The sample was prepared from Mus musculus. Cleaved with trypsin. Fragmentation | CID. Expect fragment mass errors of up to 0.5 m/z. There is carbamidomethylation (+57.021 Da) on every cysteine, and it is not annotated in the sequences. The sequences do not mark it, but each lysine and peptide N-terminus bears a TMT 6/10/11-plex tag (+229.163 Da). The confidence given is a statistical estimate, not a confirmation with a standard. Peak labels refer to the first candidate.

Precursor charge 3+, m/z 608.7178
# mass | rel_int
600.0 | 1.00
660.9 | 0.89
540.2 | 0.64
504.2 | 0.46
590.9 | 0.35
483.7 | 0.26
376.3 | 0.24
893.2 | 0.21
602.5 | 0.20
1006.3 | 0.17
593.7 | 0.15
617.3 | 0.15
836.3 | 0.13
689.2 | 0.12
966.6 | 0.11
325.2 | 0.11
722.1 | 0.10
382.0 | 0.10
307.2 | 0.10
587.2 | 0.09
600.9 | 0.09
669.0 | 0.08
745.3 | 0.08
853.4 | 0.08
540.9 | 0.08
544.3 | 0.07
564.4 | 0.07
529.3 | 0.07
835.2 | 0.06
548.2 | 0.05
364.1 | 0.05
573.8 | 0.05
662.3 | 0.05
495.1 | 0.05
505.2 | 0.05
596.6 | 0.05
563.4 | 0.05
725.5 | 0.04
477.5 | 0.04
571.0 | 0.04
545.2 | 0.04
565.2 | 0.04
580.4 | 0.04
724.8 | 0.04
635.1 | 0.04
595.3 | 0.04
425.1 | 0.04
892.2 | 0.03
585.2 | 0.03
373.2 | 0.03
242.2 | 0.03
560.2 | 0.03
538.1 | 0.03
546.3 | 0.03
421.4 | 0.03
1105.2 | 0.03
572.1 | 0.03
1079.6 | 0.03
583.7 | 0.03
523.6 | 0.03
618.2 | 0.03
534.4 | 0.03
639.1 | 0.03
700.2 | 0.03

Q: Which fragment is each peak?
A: 373.2 = y4++, 376.3 = y1+, 483.7 = b6++, 504.2 = y2+, 505.2 = y2+ 13C, 540.2 = b7++, 595.3 = b8-H2O++, 617.3 = y3+, 618.2 = y3+ 13C, 660.9 = b9++, 853.4 = b5+, 966.6 = b6+, 1079.6 = b7+

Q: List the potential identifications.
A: {"TFYLVLLQLQK": 0.99}